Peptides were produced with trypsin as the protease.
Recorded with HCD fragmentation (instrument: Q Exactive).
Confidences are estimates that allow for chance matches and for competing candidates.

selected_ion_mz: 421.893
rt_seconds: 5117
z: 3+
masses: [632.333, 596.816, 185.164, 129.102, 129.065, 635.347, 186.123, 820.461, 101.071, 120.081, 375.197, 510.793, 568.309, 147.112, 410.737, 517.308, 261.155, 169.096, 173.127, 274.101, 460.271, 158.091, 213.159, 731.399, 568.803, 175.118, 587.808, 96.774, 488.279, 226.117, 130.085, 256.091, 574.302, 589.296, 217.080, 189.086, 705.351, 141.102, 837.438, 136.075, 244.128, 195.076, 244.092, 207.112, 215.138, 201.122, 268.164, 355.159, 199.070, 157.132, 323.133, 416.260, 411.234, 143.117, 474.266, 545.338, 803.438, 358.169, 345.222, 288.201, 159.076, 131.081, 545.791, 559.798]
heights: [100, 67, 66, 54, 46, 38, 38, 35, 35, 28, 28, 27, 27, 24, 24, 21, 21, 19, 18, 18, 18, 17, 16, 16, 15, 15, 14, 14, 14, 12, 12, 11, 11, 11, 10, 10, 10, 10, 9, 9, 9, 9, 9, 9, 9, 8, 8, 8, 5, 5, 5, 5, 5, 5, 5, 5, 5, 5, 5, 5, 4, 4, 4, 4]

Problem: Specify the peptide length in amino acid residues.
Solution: It contains 11 residues.

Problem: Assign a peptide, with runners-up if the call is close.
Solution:
* AGDTVK(cam)FINNK: 90%

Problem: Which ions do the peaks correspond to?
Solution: 101.071 a2; 120.081 Imm-F; 129.065 b2; 129.102 y1-H2O; 130.085 y1-NH3; 131.081 y2^2; 147.112 y1; 173.127 int TV-CO; 189.086 int DT-CO; 199.070 int DT-H2O; 201.122 int TV; 217.080 int DT; 244.092 b3; 244.128 y2-NH3; 256.091 int GDT-H2O; 261.155 y2; 274.101 int GDT; 358.169 y3-NH3; 375.197 y3; 410.737 y6^2; 460.271 y7^2; 488.279 y4; 510.793 y8^2; 559.798 y9-NH3^2; 568.309 y9^2; 587.808 y10-H2O^2; 596.816 y10^2; 632.333 precursor^2; 635.347 y5; 803.438 y6-NH3; 820.461 y6

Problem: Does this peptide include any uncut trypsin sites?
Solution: Zero missed sites.

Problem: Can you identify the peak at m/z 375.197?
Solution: m/z 375.197 corresponds to y3, i.e. the last 3 residues (NNK), charge 1+.